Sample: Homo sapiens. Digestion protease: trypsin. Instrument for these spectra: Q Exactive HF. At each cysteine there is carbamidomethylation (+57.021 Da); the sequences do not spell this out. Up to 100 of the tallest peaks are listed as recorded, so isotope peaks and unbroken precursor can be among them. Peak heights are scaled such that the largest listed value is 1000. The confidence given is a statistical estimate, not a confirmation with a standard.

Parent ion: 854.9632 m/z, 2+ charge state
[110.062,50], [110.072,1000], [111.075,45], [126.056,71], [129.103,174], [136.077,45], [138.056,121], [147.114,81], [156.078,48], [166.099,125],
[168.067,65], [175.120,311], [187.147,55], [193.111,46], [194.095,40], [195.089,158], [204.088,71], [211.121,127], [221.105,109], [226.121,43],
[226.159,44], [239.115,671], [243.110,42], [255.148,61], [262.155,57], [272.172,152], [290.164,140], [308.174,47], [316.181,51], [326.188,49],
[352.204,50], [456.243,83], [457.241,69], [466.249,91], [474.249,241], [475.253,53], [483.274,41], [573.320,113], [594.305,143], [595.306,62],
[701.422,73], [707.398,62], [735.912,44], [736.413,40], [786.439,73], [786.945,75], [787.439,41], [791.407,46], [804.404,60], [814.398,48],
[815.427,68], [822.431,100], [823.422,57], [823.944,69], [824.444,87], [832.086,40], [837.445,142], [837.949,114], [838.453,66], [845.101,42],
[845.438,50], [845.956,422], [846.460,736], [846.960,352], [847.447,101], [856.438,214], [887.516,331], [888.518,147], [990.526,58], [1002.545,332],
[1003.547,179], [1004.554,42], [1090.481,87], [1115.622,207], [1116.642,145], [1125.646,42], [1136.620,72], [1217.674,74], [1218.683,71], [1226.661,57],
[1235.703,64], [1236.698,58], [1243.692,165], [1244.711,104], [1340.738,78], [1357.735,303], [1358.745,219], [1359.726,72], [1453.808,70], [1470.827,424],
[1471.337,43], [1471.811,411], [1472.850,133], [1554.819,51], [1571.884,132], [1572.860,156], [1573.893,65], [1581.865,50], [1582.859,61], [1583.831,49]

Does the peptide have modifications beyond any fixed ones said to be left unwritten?
Yes (oxidation on W12).

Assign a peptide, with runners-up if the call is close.
HTLNQIDSVKVW[Oxidation]PR - 90%

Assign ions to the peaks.
175.120 (y1), 272.172 (y2), 474.249 (y3), 573.320 (y4), 701.422 (y5), 887.516 (y7), 1002.545 (y8), 1115.622 (y9), 1243.692 (y10), 1357.735 (y11), 1470.827 (y12), 735.912 (y12 2+), 1571.884 (y13), 786.439 (y13 2+), 239.115 (b2), 352.204 (b3), 466.249 (b4), 594.305 (b5), 707.398 (b6), 822.431 (b7), 1136.620 (b10), 1235.703 (b11), 255.148 (y2-NH3), 1226.661 (y10-NH3), 1453.808 (y12-NH3), 1554.819 (y13-NH3), 221.105 (b2-H2O), 804.404 (b7-H2O), 990.526 (b9-H2O), 1217.674 (b11-H2O), 211.121 (a2), 845.956 (prec-H2O 2+), 846.460 (prec-NH3 2+), 243.110 (int(NQ)), 110.072 (immonium H), 111.075 (immonium H M+1), 475.253 (y3 M+1), 595.306 (b5 M+1), 736.413 (y12 2+ M+1), 786.945 (y13 2+ M+1), 846.960 (prec-NH3 2+ M+1), 888.518 (y7 M+1), 1003.547 (y8 M+1), 1004.554 (y8 M+2), 1218.683 (b11-H2O M+1), 1236.698 (b11 M+1), 1358.745 (y11 M+1)

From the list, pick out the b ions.
b2, b3, b4, b5, b6, b7, b10 and b11.

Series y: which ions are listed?
y1, y2, y3, y4, y5, y7, y8, y9, y10, y11, y12 and y13.